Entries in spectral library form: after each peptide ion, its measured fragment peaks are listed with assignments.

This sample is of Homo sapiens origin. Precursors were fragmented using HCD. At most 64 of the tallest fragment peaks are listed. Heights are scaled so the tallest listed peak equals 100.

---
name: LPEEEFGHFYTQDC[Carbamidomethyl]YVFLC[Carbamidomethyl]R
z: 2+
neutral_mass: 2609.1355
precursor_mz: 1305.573
mz_array: [110.072, 120.081, 129.102, 175.119, 183.150, 211.143, 227.102, 288.203, 335.147, 342.156, 356.145, 441.229, 448.233, 485.185, 549.300, 595.301, 598.271, 632.257, 694.366, 700.321, 717.338, 826.345, 857.426, 904.893, 911.424, 939.415, 973.397, 1007.434, 1017.460, 1058.501, 1086.488, 1104.582, 1106.570, 1132.494, 1136.479, 1145.592, 1165.606, 1200.493, 1201.509, 1241.015, 1249.042, 1249.525, 1250.575, 1260.543, 1296.559, 1297.084, 1297.557, 1298.034, 1361.597, 1419.727, 1420.756, 1524.665, 1525.641, 1550.815, 1625.786, 1627.754, 1671.733, 1672.716, 1808.751, 1865.784, 1866.763, 2012.846, 2015.786, 2676.563]
intensity_array: [30, 28, 9, 53, 9, 19, 26, 9, 27, 10, 20, 9, 37, 20, 9, 51, 20, 9, 10, 8, 9, 7, 8, 26, 32, 47, 9, 8, 67, 11, 34, 100, 24, 35, 21, 10, 20, 7, 10, 7, 36, 59, 8, 27, 23, 48, 27, 8, 45, 10, 9, 65, 46, 95, 96, 29, 58, 47, 18, 25, 30, 8, 9, 7]
annotation: ["imm H", "imm F", null, "y1", "a2", "b2", "int PE", null, "y2", "int FGH", "int PEE", null, "y3", "int PEEE", null, "y4", "b5", "int PEEEF", "y5", null, null, null, "y6", "y13 2+", "a8", "b8", null, null, "y7", null, "b9", null, null, "y8", null, null, null, "y18 2+", null, null, "y19 2+", null, null, "y9", "parent-H2O 2+", null, null, null, "y10", null, null, "y11", null, null, null, null, "y12", null, null, "y14", null, "y15", null, null]
Confidence: 99%

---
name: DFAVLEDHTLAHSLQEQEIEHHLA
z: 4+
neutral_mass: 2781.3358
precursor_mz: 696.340
mz_array: [110.071, 120.081, 129.713, 143.117, 171.113, 183.150, 235.108, 263.103, 334.140, 340.200, 433.209, 477.260, 481.817, 545.283, 606.304, 624.637, 665.007, 679.322, 687.831, 703.685, 708.877, 716.671, 717.018, 717.342, 719.384, 732.725, 734.664, 740.364, 740.688, 746.357, 746.706, 750.063, 765.042, 773.395, 773.710, 774.058, 778.375, 779.357, 784.055, 784.384, 811.416, 811.738, 816.888, 817.073, 818.060, 835.085, 836.076, 840.756, 841.087, 848.430, 887.431, 894.050, 920.919, 928.459, 994.513, 996.993, 1022.506, 1055.016, 1105.526, 1119.538, 1176.564, 1231.589, 1234.539, 1742.802]
intensity_array: [22, 13, 3, 5, 5, 4, 100, 38, 34, 9, 7, 5, 19, 3, 6, 5, 4, 4, 6, 4, 4, 4, 4, 4, 6, 4, 3, 4, 5, 4, 4, 4, 4, 3, 5, 4, 10, 4, 17, 27, 6, 5, 3, 18, 5, 8, 4, 16, 32, 4, 5, 4, 4, 6, 4, 5, 3, 5, 5, 8, 4, 3, 5, 3]
annotation: ["imm H", "imm F", null, "int AV-CO", "int AV", null, "a2", "b2", "b3", "y3", "b4", "y4", null, null, "y5", null, "y17 3+", null, null, null, null, null, null, "y12 2+", "y6", null, null, null, null, "y19 3+", null, null, null, null, null, null, null, null, "y20 3+", "y20 3+ isotope", null, null, null, "y21 3+", null, null, null, "y22 3+", "y22 3+ isotope", "y7", null, null, null, "y16 2+", null, "y17 2+", null, null, "y9", null, null, null, null, null]
Confidence: 99%